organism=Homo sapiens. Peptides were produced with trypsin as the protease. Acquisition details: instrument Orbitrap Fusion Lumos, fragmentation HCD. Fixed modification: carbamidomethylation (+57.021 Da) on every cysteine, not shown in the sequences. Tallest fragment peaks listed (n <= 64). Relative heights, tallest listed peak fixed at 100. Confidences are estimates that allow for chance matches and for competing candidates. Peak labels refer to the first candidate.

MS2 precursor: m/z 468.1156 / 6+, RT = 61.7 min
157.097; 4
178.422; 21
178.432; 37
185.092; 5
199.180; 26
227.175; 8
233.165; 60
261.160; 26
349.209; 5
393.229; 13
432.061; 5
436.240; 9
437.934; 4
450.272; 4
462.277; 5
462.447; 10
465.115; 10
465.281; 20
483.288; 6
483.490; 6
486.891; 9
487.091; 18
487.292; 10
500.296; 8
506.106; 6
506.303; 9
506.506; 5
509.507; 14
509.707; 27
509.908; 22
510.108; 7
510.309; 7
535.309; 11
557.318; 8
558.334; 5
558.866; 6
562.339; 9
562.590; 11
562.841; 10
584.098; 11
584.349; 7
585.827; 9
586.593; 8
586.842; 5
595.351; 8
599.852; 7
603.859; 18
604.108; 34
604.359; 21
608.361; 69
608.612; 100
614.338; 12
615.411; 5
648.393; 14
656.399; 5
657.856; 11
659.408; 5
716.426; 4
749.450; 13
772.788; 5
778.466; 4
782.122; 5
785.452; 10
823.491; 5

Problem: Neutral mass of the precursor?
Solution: Using (m/z − 1.00728) × 6, the mass is 2802.650 Da.

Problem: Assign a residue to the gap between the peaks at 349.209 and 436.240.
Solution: Spacing 87.031 -> serine (S), residue mass 87.032.

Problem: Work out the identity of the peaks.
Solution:
m/z 233.165: a2
m/z 261.160: b2
m/z 349.209: y3
m/z 393.229: y7^2
m/z 436.240: y4
m/z 465.115: precursor-18^6
m/z 465.281: precursor-17^6
m/z 500.296: y9^2
m/z 510.309: b9-17^2
m/z 535.309: y5
m/z 557.318: y10^2
m/z 558.334: b5
m/z 585.827: y11^2
m/z 614.338: y12^2
m/z 648.393: y6
m/z 657.856: y13^2
m/z 749.450: y21^3
m/z 778.466: y22^3
m/z 785.452: y7

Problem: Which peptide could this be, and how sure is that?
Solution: FIIPSPKRPVKLLSGGNTLHLVSTTK (very high, 99%)

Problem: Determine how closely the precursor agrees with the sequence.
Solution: +0.6 ppm, based on a calculated m/z of 468.1153.

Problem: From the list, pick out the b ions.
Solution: b2 and b5.

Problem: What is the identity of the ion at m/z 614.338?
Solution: Identity of m/z 614.338: y12^2 - the last 12 residues (GGNTLHLVSTTK), charge 2+.

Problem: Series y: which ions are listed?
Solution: y3, y4, y5, y6, y7, y9, y10, y11, y12, y13, y21 and y22.